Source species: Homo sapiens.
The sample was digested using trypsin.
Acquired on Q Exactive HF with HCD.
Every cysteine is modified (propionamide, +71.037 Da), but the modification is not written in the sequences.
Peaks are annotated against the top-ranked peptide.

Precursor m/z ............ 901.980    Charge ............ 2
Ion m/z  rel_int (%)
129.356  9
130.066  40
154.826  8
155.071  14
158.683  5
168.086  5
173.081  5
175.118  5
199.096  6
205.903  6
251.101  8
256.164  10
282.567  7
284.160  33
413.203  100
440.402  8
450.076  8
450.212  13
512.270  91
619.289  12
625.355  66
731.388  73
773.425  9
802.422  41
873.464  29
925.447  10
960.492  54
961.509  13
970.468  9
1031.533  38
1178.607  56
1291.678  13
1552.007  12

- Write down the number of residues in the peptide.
  17 residues in total.

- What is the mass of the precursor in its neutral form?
  1801.945 Da, calculated as (m/z − 1.00728) × 2.

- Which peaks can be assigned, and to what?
  175.12 is y1 | 256.16 is a3 | 284.16 is b3 | 413.20 is b4 | 450.21 is y3 | 512.27 is b5 | 625.36 is b6 | 731.39 is y6 | 802.42 is y7 | 873.46 is y8 | 960.49 is y9 | 1031.53 is y10 | 1178.61 is y11 | 1291.68 is y12

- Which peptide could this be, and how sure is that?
  [Acetyl]-AGLEVLFASAAPAITCR
Confidence in the match: 99%

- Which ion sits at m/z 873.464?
  Assignment for m/z 873.464: y8, i.e. the last 8 residues (AAPAITCR), charge 1+.